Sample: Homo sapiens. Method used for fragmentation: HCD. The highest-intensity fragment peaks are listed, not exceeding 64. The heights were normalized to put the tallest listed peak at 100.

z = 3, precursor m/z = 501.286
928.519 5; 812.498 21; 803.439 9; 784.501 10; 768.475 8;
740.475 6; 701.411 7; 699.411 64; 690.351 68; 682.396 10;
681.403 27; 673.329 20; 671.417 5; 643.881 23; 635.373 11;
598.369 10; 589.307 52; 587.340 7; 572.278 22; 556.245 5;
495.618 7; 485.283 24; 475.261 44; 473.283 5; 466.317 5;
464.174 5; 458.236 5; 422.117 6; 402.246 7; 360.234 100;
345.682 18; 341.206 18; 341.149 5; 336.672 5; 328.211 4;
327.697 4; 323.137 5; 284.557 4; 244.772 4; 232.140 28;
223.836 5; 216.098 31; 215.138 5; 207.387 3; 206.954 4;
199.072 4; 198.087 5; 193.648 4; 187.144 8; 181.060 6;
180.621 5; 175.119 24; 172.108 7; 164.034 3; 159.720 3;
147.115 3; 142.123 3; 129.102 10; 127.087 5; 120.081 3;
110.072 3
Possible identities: {"[+43.0058]-KANKITITNDKGR": 0.99}
PTMs: carbamylation on the N-terminus
Theoretical neutral mass: 1500.8372 Da
Bonds covered: 10 of 12
Measured neutral mass: 1500.836 Da
Residues whose order the peaks leave open: A2-K4
Fragment assignments:
928.519 5 (n/a); 812.498 21 (b7); 803.439 9 (y7); 784.501 10 (a7); 768.475 8 (n/a);
740.475 6 (n/a); 701.411 7 (n/a); 699.411 64 (b6); 690.351 68 (y6); 682.396 10 (b6-NH3);
681.403 27 (b6-H2O); 673.329 20 (y6-NH3); 671.417 5 (a6); 643.881 23 (n/a); 635.373 11 (n/a);
598.369 10 (b5); 589.307 52 (y5); 587.340 7 (n/a); 572.278 22 (y5-NH3); 556.245 5 (n/a);
495.618 7 (prec-NH3 3+); 485.283 24 (b4); 475.261 44 (y4); 473.283 5 (n/a); 466.317 5 (n/a);
464.174 5 (n/a); 458.236 5 (y4-NH3); 422.117 6 (n/a); 402.246 7 (n/a); 360.234 100 (y3);
345.682 18 (y6 2+); 341.206 18 (b6-H2O 2+); 341.149 5 (n/a); 336.672 5 (y6-H2O 2+); 328.211 4 (n/a);
327.697 4 (n/a); 323.137 5 (n/a); 284.557 4 (n/a); 244.772 4 (n/a); 232.140 28 (y2);
223.836 5 (n/a); 216.098 31 (int TN); 215.138 5 (int IT); 207.387 3 (n/a); 206.954 4 (n/a);
199.072 4 (n/a); 198.087 5 (int TN-H2O); 193.648 4 (n/a); 187.144 8 (int IT-CO); 181.060 6 (n/a);
180.621 5 (y3 2+); 175.119 24 (y1); 172.108 7 (b1); 164.034 3 (n/a); 159.720 3 (n/a);
147.115 3 (n/a); 142.123 3 (n/a); 129.102 10 (n/a); 127.087 5 (n/a); 120.081 3 (n/a);
110.072 3 (n/a)